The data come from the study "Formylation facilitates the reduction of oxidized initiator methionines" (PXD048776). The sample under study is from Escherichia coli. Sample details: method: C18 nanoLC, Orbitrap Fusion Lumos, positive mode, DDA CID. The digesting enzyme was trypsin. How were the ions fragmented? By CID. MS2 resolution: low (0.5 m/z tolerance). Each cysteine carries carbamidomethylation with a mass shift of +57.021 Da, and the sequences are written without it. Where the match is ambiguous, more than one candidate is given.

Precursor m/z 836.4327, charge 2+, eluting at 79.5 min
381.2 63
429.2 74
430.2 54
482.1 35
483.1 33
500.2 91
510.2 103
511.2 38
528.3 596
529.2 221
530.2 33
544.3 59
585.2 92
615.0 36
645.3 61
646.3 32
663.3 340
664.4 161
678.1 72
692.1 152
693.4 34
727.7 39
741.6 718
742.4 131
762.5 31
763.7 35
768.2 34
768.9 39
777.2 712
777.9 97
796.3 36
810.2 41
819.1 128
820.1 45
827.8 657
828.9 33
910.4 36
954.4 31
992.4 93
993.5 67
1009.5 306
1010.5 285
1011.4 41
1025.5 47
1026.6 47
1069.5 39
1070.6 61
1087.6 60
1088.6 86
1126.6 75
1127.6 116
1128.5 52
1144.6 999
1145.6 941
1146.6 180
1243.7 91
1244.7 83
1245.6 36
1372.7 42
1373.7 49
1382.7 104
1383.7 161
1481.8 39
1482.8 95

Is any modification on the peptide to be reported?
Nope.

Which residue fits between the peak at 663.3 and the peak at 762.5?
The separation is 99.2, consistent with valine (V) at residue mass 99.1.

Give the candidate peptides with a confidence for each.
GIEEVGPNNVPYIVAT
Confidence: very strong

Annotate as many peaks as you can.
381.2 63 unknown
429.2 74 b4+
430.2 54 unknown
482.1 35 unknown
483.1 33 unknown
500.2 91 a5+
510.2 103 b5-H2O+
511.2 38 unknown
528.3 596 b5+
529.2 221 b5+ 13C
530.2 33 unknown
544.3 59 unknown
585.2 92 b6+
615.0 36 unknown
645.3 61 y6-H2O+
646.3 32 y6-H2O+ 13C
663.3 340 y6+
664.4 161 unknown
678.1 72 unknown
692.1 152 unknown
693.4 34 unknown
727.7 39 unknown
741.6 718 unknown
742.4 131 unknown
762.5 31 y7+
763.7 35 unknown
768.2 34 unknown
768.9 39 unknown
777.2 712 unknown
777.9 97 unknown
796.3 36 b8+
810.2 41 unknown
819.1 128 unknown
820.1 45 unknown
827.8 657 precursor-H2O++
828.9 33 unknown
910.4 36 b9+
954.4 31 unknown
992.4 93 b10-NH3+
993.5 67 b10-NH3+ 13C
1009.5 306 b10+
1010.5 285 unknown
1011.4 41 unknown
1025.5 47 unknown
1026.6 47 unknown
1069.5 39 y10-H2O+
1070.6 61 y10-NH3+
1087.6 60 y10+
1088.6 86 b11-H2O+
1126.6 75 y11-H2O+
1127.6 116 y11-NH3+
1128.5 52 y11-NH3+ 13C
1144.6 999 y11+
1145.6 941 unknown
1146.6 180 unknown
1243.7 91 y12+
1244.7 83 y12+ 13C
1245.6 36 unknown
1372.7 42 y13+
1373.7 49 unknown
1382.7 104 b13+
1383.7 161 unknown
1481.8 39 b14+
1482.8 95 unknown

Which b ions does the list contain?
b4, b5, b6, b8, b9, b10, b13 and b14.